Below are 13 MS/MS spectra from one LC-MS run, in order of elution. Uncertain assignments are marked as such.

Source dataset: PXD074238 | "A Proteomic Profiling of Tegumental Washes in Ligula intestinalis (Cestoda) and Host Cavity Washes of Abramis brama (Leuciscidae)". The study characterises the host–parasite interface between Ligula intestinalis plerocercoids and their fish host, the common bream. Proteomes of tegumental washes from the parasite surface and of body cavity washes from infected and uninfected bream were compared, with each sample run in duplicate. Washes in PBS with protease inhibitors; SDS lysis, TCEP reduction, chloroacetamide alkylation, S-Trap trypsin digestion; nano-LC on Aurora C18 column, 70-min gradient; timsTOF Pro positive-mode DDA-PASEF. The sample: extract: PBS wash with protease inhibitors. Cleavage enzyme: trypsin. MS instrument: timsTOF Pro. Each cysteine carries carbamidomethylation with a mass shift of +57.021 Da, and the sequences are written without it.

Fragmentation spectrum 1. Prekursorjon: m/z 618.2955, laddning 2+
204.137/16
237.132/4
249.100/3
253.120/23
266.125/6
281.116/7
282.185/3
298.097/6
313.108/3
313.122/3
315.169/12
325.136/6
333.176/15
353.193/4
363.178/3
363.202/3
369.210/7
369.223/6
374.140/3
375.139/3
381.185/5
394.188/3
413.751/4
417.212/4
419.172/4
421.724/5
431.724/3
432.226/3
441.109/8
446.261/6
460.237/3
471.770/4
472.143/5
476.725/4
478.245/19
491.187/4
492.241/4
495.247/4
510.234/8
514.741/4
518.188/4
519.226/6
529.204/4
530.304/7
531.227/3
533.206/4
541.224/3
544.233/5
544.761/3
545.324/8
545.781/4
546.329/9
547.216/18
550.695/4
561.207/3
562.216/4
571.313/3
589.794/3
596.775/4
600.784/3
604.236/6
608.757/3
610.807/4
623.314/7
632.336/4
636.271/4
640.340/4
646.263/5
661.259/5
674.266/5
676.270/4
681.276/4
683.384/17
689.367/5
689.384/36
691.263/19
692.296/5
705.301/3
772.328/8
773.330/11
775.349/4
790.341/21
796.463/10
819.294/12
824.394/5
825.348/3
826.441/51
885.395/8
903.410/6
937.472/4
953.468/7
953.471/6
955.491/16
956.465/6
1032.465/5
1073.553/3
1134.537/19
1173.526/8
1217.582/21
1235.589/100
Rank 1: no peptide assigned
Observed mass: 1234.576 Da

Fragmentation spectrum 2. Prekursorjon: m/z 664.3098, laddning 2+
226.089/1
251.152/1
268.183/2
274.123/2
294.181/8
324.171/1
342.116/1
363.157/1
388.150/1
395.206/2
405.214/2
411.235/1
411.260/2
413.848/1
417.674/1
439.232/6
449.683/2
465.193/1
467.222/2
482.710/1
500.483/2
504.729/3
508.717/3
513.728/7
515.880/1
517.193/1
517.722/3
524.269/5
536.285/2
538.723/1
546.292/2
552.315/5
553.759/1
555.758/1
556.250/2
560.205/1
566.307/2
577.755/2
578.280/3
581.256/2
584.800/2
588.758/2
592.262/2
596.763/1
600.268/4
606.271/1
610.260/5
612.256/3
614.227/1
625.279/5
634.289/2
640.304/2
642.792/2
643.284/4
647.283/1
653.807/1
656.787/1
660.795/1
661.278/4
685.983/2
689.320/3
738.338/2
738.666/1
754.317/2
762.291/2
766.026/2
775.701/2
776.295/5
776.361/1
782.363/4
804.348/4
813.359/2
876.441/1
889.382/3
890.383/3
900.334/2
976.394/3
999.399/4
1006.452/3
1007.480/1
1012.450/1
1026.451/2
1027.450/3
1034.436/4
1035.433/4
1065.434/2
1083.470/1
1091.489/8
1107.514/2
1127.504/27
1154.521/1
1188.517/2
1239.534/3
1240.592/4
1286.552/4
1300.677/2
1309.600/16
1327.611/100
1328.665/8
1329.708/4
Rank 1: SLTHLDDTEFK + a sodium ion in place of a proton (+21.982 Da) (site open) (highly likely)
Observed mass: 1326.605 Da
Matched peaks: 294.18 (y(2)) | 405.21 (y(3)-H2O) | 411.24 (a(4)) | 439.23 (b(4)) | 467.22 (THLD internal) | 504.73 (y(8)-H2O 2+) | 508.72 (b(9)-H2O 2+) | 513.73 (y(8) 2+) | 517.72 (b(9) 2+) | 524.27 (y(4)) | 552.32 (b(5)) | 661.28 (y(5)) | 776.30 (y(6)) | 804.35 (b(7)) | 889.38 (y(7)) | 890.38 (y(7) M+1) | 1026.45 (y(8)) | 1027.45 (y(8) M+1) | 1034.44 (b(9)) | 1035.43 (b(9) M+1) | 1127.50 (y(9)) | 1240.59 (y(10)) | 1327.61 (prec)

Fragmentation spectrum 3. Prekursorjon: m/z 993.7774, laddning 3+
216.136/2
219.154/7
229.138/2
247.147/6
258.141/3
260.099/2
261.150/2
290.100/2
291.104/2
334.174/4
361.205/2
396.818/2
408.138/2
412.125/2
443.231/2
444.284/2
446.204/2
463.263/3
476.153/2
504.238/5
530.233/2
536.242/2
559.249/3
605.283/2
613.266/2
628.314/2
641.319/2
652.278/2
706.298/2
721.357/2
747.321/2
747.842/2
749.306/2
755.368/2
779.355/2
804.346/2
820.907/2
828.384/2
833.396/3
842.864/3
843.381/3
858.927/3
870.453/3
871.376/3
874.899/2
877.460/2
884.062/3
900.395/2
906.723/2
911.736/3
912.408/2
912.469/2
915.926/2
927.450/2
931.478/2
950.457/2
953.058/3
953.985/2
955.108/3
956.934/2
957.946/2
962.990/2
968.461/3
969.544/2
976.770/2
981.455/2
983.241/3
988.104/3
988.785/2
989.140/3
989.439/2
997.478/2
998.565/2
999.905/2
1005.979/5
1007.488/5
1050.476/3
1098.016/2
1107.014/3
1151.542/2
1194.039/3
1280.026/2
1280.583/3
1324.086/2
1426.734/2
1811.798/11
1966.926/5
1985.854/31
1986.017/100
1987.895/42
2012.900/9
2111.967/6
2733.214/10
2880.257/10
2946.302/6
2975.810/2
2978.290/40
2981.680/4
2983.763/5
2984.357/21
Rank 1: none found
Observed mass: 2978.310 Da

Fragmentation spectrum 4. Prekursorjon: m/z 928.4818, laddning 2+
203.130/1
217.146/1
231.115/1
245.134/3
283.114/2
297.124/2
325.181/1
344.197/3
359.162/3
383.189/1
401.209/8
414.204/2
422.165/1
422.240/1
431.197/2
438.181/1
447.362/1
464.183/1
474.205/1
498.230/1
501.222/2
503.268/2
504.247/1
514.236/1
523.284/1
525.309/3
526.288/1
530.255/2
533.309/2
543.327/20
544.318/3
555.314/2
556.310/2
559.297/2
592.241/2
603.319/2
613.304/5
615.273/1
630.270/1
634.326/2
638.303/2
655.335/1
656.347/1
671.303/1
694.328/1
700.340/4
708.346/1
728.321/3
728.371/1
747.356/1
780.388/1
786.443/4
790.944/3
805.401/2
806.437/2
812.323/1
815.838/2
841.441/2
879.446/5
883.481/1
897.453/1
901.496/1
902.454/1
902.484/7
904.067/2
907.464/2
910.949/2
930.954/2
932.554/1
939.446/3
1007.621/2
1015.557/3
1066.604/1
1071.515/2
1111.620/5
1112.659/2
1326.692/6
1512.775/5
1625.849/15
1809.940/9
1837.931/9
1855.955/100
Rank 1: VMLGETNPIDS[Formyl]KPGTIR (about even) / VMLGETNPIDSK[Formyl]PGTIR (about even)
Observed mass: 1854.949 Da
Matched peaks under the best match: 231.12 (b(2)) | 344.20 (b(3)) | 431.20 (MLGE internal) | 525.31 (y(5)-H2O) | 526.29 (y(5)-NH3) | 530.26 (b(5)) | 543.33 (y(5)) | 556.31 (y(10) 2+) | 613.30 (b(6)-H2O) | 655.34 (y(12)-NH3 2+) | 728.32 (b(7)-NH3) | 728.37 (y(13) 2+) | 786.44 (y(7)) | 841.44 (b(16) 2+) | 1111.62 (y(10)) | 1326.69 (y(12)) | 1512.78 (y(14)) | 1625.85 (y(15)) | 1855.96 (prec)

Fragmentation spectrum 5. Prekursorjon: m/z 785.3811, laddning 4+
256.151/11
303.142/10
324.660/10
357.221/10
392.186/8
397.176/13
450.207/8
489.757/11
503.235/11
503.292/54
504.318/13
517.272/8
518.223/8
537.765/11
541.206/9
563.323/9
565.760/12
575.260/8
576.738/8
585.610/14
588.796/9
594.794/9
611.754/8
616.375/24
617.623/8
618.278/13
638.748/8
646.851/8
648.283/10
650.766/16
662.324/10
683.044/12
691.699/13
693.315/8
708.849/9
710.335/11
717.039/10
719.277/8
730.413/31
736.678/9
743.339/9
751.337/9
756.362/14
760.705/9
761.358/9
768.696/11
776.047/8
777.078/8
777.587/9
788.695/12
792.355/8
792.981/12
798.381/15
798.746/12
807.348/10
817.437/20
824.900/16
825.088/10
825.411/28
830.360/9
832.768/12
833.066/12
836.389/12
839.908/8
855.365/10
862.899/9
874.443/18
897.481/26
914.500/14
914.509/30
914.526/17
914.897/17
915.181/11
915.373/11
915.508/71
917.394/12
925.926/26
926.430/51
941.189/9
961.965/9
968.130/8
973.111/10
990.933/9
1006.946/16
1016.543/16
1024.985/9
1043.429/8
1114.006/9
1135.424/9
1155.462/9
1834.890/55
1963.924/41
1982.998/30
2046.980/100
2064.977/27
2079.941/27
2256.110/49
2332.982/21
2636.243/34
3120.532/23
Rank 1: KHNHGFMWNEHLGYVLTCPSNLGTGLR (more likely than not) / KHNHGFM[Oxidation]WNEHLGFVLTCPSNLGTGLR (less likely)
Observed mass: 3137.495 Da
Matched peaks under the best match: 503.29 (y(5)) | 517.27 (b(4)) | 537.77 (y(10) 2+) | 616.38 (y(6)) | 617.62 (b(15) 3+) | 730.41 (y(7)) | 817.44 (y(8)) | 897.48 (y(9)-NH3) | 914.51 (y(9)) | 925.93 (b(15) 2+) | 926.43 (b(15) 2+ M+1) | 1963.92 (b(16)) | 2046.98 (b(17)-H2O) | 2064.98 (b(17)) | 2636.24 (b(22))

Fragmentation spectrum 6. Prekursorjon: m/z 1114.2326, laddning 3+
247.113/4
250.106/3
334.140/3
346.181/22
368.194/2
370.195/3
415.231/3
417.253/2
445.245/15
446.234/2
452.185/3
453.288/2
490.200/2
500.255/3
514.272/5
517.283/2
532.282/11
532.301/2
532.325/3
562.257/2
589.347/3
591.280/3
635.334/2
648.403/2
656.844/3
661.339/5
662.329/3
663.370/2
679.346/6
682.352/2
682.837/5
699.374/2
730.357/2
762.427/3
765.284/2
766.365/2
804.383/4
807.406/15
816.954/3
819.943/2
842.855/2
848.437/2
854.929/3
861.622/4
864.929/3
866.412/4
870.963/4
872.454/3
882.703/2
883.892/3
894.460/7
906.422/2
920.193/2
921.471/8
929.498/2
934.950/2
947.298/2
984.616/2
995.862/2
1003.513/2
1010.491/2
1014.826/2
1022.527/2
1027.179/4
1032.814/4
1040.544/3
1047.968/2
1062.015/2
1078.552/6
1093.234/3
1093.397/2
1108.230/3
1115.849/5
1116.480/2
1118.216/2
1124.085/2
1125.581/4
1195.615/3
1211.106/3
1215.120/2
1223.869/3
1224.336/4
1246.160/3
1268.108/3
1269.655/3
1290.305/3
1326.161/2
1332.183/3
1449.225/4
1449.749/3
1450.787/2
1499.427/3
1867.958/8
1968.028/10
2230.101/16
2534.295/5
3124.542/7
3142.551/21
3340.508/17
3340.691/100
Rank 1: VVM[Oxidation]VSFQSGYLFVQTDKPIYTPGSNVQYR picked at isotope +1 (less likely) / VVM[Oxidation]VSFQSGYLFVQTDKPIYTPGSN[Deamidated]VQYR (less likely) / VVM[Oxidation]VSFQSGYLFVQTDKPIYTPGSNVQ[Deamidated]YR (less likely) / VVM[Oxidation]VSFQSGYLFVQ[Deamidated]TDKPIYTPGSNVQYR (less likely)
Observed mass: 3339.676 Da (M+1 peak)
Matched peaks under the best match: 334.14 (M[Oxidation]VS internal) | 346.18 (b(3)) | 417.25 (a(4)) | 445.25 (b(4)) | 514.27 (b(5)-H2O) | 532.28 (b(5)) | 661.34 (b(6)-H2O) | 662.33 (y(5)-NH3) | 679.35 (b(6)) | 807.41 (b(7)) | 1003.51 (y(9)-H2O) | 1078.55 (b(19) 2+) | 1108.23 (prec-NH3 3+) | 1215.12 (y(21)-NH3 2+) | 3124.54 (y(27)-NH3)

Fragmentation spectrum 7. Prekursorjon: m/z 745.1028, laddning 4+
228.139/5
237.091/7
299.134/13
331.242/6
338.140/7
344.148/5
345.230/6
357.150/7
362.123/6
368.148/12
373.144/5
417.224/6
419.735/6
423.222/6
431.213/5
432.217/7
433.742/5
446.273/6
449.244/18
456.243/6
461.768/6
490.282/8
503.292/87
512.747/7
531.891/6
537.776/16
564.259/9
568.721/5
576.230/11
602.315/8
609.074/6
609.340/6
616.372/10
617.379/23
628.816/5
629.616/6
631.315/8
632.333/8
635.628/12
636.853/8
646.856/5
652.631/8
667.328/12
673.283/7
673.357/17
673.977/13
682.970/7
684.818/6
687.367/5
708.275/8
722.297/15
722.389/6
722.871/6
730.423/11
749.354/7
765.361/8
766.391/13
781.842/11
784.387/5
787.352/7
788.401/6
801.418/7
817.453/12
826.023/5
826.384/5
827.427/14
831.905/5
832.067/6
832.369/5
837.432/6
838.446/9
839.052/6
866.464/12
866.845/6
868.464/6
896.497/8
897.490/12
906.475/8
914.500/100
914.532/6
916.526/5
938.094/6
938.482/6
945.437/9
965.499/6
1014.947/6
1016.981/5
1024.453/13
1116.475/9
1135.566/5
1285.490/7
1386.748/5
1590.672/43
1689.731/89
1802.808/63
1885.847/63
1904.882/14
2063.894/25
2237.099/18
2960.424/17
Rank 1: HN[Ammonia-loss]HGFMWNEHLGFVLTCPSNLGTGLR (about even) / HNHGFMWN[Ammonia-loss]EHLGFVLTCPSNLGTGLR (less likely)
Observed mass: 2976.382 Da
Matched peaks under the best match: 299.13 (PSN internal) | 344.15 (a(3)) | 345.23 (y(3)) | 446.27 (y(4)) | 449.24 (y(9)-NH3 2+) | 503.29 (y(5)) | 537.78 (y(10) 2+) | 568.72 (b(9) 2+) | 576.23 (b(5)) | 616.37 (y(6)) | 722.30 (b(12) 2+) | 730.42 (y(7)) | 817.45 (y(8)) | 896.50 (y(9)-H2O) | 897.49 (y(9)-NH3) | 914.50 (y(9)) | 1590.67 (b(13)) | 1689.73 (b(14)) | 1802.81 (b(15)) | 1885.85 (b(16)-H2O) | 2063.89 (b(17))

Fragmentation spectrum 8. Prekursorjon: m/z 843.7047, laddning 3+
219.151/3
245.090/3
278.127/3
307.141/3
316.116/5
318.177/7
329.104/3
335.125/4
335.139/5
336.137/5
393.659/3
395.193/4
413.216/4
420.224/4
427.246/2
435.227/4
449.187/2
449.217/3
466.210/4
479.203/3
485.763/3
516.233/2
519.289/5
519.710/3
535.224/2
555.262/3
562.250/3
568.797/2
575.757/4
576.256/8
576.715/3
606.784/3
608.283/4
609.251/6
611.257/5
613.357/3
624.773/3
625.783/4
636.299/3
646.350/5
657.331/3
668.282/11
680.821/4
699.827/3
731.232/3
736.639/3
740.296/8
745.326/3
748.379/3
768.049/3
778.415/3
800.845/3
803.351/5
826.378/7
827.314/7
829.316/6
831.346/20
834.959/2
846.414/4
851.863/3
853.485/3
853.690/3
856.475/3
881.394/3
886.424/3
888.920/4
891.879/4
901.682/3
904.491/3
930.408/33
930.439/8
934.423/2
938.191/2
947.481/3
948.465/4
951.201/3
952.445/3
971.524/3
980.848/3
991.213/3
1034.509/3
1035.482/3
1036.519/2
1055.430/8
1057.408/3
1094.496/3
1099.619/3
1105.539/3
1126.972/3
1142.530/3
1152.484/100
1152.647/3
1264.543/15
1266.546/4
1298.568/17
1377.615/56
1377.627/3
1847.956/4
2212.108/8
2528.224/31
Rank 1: [Formyl]-MHSINGYVYGNLPDLSMCMGNK (highly likely)
Formula: C107H165N29O34S4
Observed mass: 2528.092 Da
Matched peaks: 318.18 (y(3)) | 449.22 (y(4)) | 479.20 (b(4)-H2O) | 519.71 (y(9)-NH3 2+) | 575.76 (b(10) 2+) | 609.25 (y(5)) | 611.26 (b(5)) | 624.77 (y(11)-NH3 2+) | 668.28 (b(6)) | 740.30 (y(6)) | 803.35 (a(7)) | 827.31 (y(7)) | 831.35 (b(7)) | 930.41 (b(8)) | 1055.43 (y(9)) | 1152.48 (y(10)) | 1264.54 (b(11)) | 1377.63 (b(12))

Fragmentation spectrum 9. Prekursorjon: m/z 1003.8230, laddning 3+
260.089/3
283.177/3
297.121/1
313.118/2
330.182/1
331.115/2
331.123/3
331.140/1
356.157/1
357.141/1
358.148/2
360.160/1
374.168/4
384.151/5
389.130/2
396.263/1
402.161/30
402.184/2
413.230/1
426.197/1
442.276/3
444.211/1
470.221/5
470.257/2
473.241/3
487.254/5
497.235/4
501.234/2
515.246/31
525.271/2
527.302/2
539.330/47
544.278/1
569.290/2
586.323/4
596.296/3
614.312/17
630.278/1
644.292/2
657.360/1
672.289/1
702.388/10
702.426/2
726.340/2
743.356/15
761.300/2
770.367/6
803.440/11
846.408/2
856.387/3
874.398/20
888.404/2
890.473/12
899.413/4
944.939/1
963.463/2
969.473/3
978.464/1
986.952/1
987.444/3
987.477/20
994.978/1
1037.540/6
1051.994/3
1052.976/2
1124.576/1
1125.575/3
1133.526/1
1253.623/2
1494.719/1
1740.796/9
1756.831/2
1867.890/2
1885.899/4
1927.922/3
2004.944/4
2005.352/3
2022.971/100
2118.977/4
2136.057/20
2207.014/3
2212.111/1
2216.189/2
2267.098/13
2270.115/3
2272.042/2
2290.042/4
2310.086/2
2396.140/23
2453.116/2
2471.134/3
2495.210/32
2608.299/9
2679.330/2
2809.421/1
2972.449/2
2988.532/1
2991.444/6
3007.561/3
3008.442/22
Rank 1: no reliable match
Observed mass: 3008.447 Da

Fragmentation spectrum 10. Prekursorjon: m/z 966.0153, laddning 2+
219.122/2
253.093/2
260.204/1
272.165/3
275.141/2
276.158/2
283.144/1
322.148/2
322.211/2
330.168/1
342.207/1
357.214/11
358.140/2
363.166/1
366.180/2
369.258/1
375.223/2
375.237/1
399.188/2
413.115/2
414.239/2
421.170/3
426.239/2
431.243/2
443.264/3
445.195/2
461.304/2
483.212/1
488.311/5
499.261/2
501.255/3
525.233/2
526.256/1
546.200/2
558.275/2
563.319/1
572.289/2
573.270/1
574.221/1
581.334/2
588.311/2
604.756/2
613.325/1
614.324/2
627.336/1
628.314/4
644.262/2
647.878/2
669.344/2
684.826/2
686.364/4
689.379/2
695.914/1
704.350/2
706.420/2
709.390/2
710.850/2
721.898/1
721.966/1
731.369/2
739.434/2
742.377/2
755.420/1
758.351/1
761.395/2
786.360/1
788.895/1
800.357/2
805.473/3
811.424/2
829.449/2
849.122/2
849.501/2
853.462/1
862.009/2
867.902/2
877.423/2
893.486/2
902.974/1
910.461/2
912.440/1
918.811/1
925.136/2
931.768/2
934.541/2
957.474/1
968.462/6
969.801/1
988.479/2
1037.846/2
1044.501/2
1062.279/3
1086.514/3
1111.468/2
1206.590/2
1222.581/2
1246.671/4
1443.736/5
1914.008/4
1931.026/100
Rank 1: KIN[Deamidated]SELPVDEVFAIVEK (less likely)
Observed mass: 1930.016 Da
Matched peaks: 276.16 (y(2)) | 357.21 (b(3)) | 375.22 (y(3)) | 426.24 (b(4)-H2O) | 488.31 (y(4)) | 499.26 (b(9) 2+) | 613.33 (b(11) 2+) | 614.32 (y(11)-H2O 2+) | 669.34 (b(6)-NH3) | 686.36 (b(6)) | 689.38 (y(6)-NH3) | 706.42 (y(6)) | 805.47 (y(7)) | 934.54 (y(8)) | 1443.74 (b(13))

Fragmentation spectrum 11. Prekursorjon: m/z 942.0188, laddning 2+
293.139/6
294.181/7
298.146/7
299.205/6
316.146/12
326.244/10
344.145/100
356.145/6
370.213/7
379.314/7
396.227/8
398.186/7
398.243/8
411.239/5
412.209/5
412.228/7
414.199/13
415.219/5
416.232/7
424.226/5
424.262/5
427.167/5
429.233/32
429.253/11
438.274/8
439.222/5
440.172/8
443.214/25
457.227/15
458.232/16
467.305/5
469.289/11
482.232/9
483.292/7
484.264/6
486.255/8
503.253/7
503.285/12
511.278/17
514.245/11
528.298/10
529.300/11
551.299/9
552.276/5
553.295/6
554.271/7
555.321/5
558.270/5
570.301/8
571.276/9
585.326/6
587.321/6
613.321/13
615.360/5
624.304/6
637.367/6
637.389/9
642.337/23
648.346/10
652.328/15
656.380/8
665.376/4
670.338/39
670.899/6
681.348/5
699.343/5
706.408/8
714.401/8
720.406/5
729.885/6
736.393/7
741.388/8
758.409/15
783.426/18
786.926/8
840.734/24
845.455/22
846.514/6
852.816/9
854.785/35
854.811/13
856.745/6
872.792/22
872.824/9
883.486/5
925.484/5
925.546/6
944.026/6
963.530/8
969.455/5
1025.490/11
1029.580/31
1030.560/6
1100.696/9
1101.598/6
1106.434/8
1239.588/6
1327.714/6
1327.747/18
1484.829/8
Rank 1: IDDLVGGLAALSE[Methyl]LHAFK (highly likely)
Formula: C86H139N21O26
Observed mass: 1882.023 Da
Matched peaks: 294.18 (y(2)) | 316.15 (a(3)) | 344.15 (b(3)) | 415.22 (ALSE[Methyl] internal) | 429.23 (a(4)) | 439.22 (b(4)-H2O) | 443.21 (DDLV internal) | 457.23 (b(4)) | 484.26 (y(4)-H2O) | 585.33 (a(6)) | 613.32 (b(6)) | 615.36 (y(5)) | 652.33 (b(7)-H2O) | 670.34 (b(7)) | 741.39 (y(6)-NH3) | 758.41 (y(6)) | 783.43 (b(8)) | 845.46 (y(7)) | 925.48 (b(10)) | 1029.58 (y(9)) | 1327.75 (y(13))

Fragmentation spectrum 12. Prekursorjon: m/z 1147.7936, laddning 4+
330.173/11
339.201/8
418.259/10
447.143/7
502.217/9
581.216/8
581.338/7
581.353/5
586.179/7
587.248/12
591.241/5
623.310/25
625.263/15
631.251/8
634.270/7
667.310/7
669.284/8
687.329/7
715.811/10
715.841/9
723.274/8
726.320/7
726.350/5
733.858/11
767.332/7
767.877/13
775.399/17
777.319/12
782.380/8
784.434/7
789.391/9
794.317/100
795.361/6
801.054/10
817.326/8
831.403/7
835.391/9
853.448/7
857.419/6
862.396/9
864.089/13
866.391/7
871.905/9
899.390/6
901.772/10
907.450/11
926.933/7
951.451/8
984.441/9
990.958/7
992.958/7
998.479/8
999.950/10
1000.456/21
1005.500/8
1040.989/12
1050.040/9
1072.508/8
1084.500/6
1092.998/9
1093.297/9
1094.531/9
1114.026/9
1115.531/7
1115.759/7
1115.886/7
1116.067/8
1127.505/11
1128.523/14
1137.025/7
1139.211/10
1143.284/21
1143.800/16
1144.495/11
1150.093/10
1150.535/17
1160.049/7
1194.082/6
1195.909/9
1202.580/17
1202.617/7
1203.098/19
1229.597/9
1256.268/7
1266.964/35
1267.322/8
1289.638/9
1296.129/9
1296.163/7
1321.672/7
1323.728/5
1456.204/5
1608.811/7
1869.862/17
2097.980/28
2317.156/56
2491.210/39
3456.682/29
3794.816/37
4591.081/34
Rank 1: IYEDSDAPLQLKGFYEEVSSPLLSEVN[Deamidated]FHYPDNTVNSLTR (about even) / IYEDSDAPLQLKGFYEEVSSPLLSEVNFHYPDN[Deamidated]TVNSLTR (less likely) / IYEDSDAPLQLKGFYEEVSSPLLSEVNFHYPDNTVN[Deamidated]SLTR (less likely)
Observed mass: 4587.145 Da
Matched peaks under the best match: 339.20 (PLQ internal) | 723.27 (b(6)) | 782.38 (y(13) 2+) | 789.39 (b(14) 2+) | 794.32 (b(7)) | 862.40 (b(15)-NH3 2+) | 864.09 (y(23) 3+) | 926.93 (b(16)-NH3 2+) | 990.96 (b(17)-H2O 2+) | 999.95 (b(17) 2+) | 1000.46 (b(17) 2+ M+1) | 1040.99 (b(18)-NH3 2+) | 1072.51 (y(28) 3+) | 1084.50 (b(19)-NH3 2+) | 1093.00 (b(19) 2+) | 1127.51 (b(20)-H2O 2+) | 1143.28 (prec-H2O 4+) | 1150.09 (y(20)-H2O 2+) | 1150.54 (y(20)-NH3 2+) | 1194.08 (y(21)-NH3 2+) | 1202.58 (y(21) 2+) | 1289.64 (b(23)-NH3 2+) | 1869.86 (b(16)) | 2097.98 (b(18)) | 2317.16 (y(20)) | 2491.21 (y(22)) | 3456.68 (y(30)) | 3794.82 (y(33))

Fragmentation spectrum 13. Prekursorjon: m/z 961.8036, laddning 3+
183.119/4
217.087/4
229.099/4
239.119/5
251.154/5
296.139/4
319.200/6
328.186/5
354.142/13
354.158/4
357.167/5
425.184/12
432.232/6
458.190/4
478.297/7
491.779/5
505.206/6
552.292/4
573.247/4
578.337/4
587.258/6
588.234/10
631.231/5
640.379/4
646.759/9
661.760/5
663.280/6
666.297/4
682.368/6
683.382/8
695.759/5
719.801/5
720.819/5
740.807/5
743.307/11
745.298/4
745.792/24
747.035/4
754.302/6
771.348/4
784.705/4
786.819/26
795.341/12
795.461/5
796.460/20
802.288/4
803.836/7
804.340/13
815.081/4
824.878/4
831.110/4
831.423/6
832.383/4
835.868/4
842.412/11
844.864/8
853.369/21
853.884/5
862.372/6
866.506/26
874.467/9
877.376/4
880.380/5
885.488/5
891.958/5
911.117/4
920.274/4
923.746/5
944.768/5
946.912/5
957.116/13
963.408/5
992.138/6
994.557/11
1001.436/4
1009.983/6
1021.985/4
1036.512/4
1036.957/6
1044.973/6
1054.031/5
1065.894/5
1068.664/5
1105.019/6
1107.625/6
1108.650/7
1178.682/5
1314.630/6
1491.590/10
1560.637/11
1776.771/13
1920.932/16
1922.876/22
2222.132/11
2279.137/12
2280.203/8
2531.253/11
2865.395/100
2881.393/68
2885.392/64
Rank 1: QQNAYGGFSSTQDTVVALQALSLYATK with a sodium ion in place of a proton (+21.982 Da) (unlocalised) (about even)
Observed mass: 2882.389 Da
Matched peaks: 319.20 (y(3)) | 354.14 (b(3)-NH3) | 425.18 (b(4)-NH3) | 587.26 (b(5)-H2O) | 588.23 (b(5)-NH3) | 682.37 (y(6)) | 795.46 (y(7)) | 866.51 (y(8)) | 994.56 (y(9)) | 1107.63 (y(10)) | 1178.68 (y(11)) | 1776.77 (b(17)) | 2222.13 (y(21)) | 2279.14 (y(22))